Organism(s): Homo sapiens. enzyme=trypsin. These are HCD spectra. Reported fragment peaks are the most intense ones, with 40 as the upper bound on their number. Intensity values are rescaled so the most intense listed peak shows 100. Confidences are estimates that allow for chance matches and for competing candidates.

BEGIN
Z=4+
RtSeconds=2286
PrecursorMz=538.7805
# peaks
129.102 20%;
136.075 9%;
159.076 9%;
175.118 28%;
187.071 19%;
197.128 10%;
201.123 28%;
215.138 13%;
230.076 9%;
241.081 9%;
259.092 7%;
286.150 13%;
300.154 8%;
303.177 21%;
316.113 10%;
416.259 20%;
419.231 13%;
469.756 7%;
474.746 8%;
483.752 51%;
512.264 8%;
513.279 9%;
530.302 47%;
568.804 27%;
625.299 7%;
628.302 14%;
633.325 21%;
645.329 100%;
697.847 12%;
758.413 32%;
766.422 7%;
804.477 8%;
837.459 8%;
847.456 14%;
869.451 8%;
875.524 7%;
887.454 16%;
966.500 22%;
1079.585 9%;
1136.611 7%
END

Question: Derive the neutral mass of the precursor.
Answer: Mass (neutral) 2151.093 Da, computed as (m/z − 1.00728) × 4.

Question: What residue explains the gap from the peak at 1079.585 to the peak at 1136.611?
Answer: The two peaks differ by 57.026; this matches glycine (G), residue mass 57.021.

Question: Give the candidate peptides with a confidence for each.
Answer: KKHADSVAELGEQ(deam)IDNLQR, 0.99

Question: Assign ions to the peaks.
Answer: [(129.102, "b2 2+"), (159.076, "internal AD-CO"), (175.118, "y1"), (187.071, "internal AD"), (230.076, "internal DN"), (241.081, "internal EQ(deam)-H2O"), (259.092, "internal EQ(deam)"), (286.150, "y2-NH3"), (300.154, "internal VAE"), (303.177, "y2"), (316.113, "internal GEQ(deam)"), (416.259, "y3"), (419.231, "b8 2+"), (474.746, "b9-H2O 2+"), (483.752, "b9 2+"), (513.279, "y4-NH3"), (530.302, "y4"), (568.804, "b11 2+"), (628.302, "y5-NH3"), (633.325, "b12 2+"), (645.329, "y5"), (697.847, "b13 2+"), (758.413, "y6"), (766.422, "b7"), (837.459, "b8"), (869.451, "y7-H2O"), (887.454, "y7"), (966.500, "b9"), (1079.585, "b10"), (1136.611, "b11")]

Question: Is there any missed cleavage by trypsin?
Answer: Missed cleavage count: 2; located after K1 and K2.